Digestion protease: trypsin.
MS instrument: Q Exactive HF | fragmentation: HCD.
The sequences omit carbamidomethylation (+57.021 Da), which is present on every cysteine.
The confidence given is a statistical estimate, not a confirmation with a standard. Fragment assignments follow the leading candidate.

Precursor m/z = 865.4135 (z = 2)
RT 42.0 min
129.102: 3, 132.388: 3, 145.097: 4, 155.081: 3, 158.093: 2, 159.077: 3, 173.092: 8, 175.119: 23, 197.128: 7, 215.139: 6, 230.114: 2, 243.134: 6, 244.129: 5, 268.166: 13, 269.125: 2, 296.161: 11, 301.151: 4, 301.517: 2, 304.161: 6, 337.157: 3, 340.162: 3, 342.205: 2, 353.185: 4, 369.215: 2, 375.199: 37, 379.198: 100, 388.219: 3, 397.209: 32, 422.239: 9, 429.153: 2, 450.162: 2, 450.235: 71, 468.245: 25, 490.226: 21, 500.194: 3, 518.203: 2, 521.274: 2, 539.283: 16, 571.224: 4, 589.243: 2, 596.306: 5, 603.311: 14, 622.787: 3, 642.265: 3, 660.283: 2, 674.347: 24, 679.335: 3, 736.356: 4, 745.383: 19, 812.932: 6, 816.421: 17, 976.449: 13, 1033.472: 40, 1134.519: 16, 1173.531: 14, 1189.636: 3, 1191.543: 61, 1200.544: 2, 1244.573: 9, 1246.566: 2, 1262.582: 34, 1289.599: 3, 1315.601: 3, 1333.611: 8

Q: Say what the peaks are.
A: 145.097 [internal TA-CO], 155.081 [a2], 158.093 [y1-NH3], 159.077 [internal GT], 173.092 [internal TA], 175.119 [y1], 197.128 [internal IT-H2O], 215.139 [internal IT], 230.114 [internal AGT], 244.129 [internal TAA], 268.166 [a3], 296.161 [b3], 301.151 [internal TAAG], 304.161 [y2], 369.215 [a4], 375.199 [y3], 379.198 [b4-H2O], 397.209 [b4], 450.235 [b5-H2O], 468.245 [b5], 490.226 [y4], 521.274 [b6-H2O], 539.283 [b6], 596.306 [b7], 603.311 [y5], 622.787 [y13-H2O(2+)], 674.347 [y6], 679.335 [b8-H2O], 736.356 [b9-H2O], 745.383 [y7], 816.421 [y8], 976.449 [y9], 1033.472 [y10], 1134.519 [y11], 1173.531 [y12-H2O], 1191.543 [y12], 1244.573 [y13-H2O], 1262.582 [y13], 1315.601 [y14-H2O], 1333.611 [y14]

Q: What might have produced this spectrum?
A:
  [Gln->pyro-Glu]-QAITAAGTGCAAALDAER (confident)